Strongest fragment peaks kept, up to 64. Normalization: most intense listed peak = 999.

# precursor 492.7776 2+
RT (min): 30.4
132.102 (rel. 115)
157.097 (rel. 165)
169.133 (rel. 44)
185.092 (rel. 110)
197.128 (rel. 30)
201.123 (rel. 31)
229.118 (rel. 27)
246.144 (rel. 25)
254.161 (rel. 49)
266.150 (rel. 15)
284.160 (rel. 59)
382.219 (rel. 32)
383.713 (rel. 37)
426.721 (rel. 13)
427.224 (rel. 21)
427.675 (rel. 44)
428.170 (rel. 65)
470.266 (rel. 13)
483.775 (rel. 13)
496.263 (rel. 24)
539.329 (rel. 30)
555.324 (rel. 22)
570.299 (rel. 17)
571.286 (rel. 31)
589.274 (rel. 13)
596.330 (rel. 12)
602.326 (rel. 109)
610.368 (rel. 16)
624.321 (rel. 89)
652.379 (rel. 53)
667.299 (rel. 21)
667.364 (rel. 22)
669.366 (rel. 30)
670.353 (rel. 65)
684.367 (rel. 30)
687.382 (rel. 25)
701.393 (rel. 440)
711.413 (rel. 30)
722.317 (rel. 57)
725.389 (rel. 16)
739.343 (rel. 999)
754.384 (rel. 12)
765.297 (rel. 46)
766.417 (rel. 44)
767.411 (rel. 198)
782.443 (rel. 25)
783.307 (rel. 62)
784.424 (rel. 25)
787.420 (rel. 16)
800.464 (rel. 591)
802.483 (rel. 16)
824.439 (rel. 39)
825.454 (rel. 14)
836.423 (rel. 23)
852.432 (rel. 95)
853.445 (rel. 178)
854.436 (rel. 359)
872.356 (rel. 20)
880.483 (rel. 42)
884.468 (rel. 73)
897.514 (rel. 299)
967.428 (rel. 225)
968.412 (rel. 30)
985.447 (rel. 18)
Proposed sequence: SPVVRAENL (near certain, 99%)
Formula: C42H73N13O14
Theoretical neutral mass: 983.5400 Da
Intensity explained: 44%
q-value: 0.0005
Taxon: Homo sapiens
Observed mass: 983.541 Da
Order taken from the database: none
Fragment assignments:
132.102 (rel. 115) [y1]
157.097 (rel. 165) [a2]
169.133 (rel. 44) [int(PV-CO)]
185.092 (rel. 110) [b2]
197.128 (rel. 30) [int(PV)]
201.123 (rel. 31) [unknown]
229.118 (rel. 27) [y2-NH3]
246.144 (rel. 25) [y2]
254.161 (rel. 49) [unknown]
266.150 (rel. 15) [b3-H2O]
284.160 (rel. 59) [b3]
382.219 (rel. 32) [unknown]
383.713 (rel. 37) [unknown]
426.721 (rel. 13) [unknown]
427.224 (rel. 21) [unknown]
427.675 (rel. 44) [unknown]
428.170 (rel. 65) [unknown]
470.266 (rel. 13) [unknown]
483.775 (rel. 13) [p-H2O++]
496.263 (rel. 24) [unknown]
539.329 (rel. 30) [b5]
555.324 (rel. 22) [unknown]
570.299 (rel. 17) [unknown]
571.286 (rel. 31) [unknown]
589.274 (rel. 13) [unknown]
596.330 (rel. 12) [unknown]
602.326 (rel. 109) [y5]
610.368 (rel. 16) [b6]
624.321 (rel. 89) [unknown]
652.379 (rel. 53) [int(PVVRAE)]
667.299 (rel. 21) [unknown]
667.364 (rel. 22) [unknown]
669.366 (rel. 30) [unknown]
670.353 (rel. 65) [unknown]
684.367 (rel. 30) [y6-NH3]
687.382 (rel. 25) [unknown]
701.393 (rel. 440) [y6]
711.413 (rel. 30) [unknown]
722.317 (rel. 57) [unknown]
725.389 (rel. 16) [unknown]
739.343 (rel. 999) [unknown]
754.384 (rel. 12) [unknown]
765.297 (rel. 46) [unknown]
766.417 (rel. 44) [unknown]
767.411 (rel. 198) [unknown]
782.443 (rel. 25) [unknown]
783.307 (rel. 62) [unknown]
784.424 (rel. 25) [unknown]
787.420 (rel. 16) [unknown]
800.464 (rel. 591) [y7]
802.483 (rel. 16) [unknown]
824.439 (rel. 39) [unknown]
825.454 (rel. 14) [a8]
836.423 (rel. 23) [b8-NH3]
852.432 (rel. 95) [unknown]
853.445 (rel. 178) [b8]
854.436 (rel. 359) [unknown]
872.356 (rel. 20) [unknown]
880.483 (rel. 42) [y8-NH3]
884.468 (rel. 73) [unknown]
897.514 (rel. 299) [y8]
967.428 (rel. 225) [unknown]
968.412 (rel. 30) [unknown]
985.447 (rel. 18) [unknown]
Likely interfering peptide: RPQGGQDIL (2+), giving b2 254.161, b3 382.219, b5 496.263, b6 624.321, b7 739.343, b8 852.432

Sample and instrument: The sample material stems from Homo sapiens. The peptides were measured without protease digestion. Acquisition instrument: Q Exactive.